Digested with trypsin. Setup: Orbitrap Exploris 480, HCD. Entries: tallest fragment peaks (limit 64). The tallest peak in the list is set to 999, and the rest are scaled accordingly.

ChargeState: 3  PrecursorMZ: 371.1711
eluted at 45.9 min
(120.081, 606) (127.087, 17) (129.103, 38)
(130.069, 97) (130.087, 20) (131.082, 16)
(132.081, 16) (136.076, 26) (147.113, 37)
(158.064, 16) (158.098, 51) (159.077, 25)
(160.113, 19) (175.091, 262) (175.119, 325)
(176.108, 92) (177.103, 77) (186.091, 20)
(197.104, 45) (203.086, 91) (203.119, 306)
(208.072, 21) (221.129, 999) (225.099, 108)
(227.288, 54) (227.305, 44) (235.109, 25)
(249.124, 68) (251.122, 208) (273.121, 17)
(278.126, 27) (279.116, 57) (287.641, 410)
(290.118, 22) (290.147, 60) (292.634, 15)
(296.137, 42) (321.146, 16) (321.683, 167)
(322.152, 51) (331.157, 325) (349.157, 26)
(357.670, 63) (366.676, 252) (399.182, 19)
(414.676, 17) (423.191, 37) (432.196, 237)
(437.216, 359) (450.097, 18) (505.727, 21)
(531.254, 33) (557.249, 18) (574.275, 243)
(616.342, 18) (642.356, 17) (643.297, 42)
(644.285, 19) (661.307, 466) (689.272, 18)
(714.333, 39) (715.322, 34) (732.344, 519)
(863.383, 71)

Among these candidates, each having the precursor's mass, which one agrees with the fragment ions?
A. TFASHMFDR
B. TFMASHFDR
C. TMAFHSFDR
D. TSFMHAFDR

Chosen: B (TFMASHFDR). Number of matched b and y ions: 7 for A, 13 for B, 6 for C and 4 for D.

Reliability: 99%
Peaks accounted for: 120.081 (immonium F); 131.082 (AS-CO internal); 159.077 (AS internal); 175.091 (MA-CO internal); 175.119 (y1+); 197.104 (SH-CO internal); 203.086 (MA internal); 221.129 (a2+); 225.099 (SH internal); 249.124 (b2+); 251.122 (FM-CO internal); 273.121 (y2-NH3+); 278.126 (ASH-H2O internal); 279.116 (FM internal); 287.641 (y4++); 290.118 (MAS internal); 290.147 (y2+); 296.137 (ASH internal); 322.152 (y5-H2O++); 331.157 (y5++); 357.670 (y6-H2O++); 366.676 (y6++); 423.191 (y7-H2O++); 432.196 (y7++); 437.216 (y3+); 505.727 (y8++); 557.249 (y4-NH3+); 574.275 (y4+); 643.297 (y5-H2O+); 644.285 (y5-NH3+); 661.307 (y5+); 714.333 (y6-H2O+); 715.322 (y6-NH3+); 732.344 (y6+); 863.383 (y7+)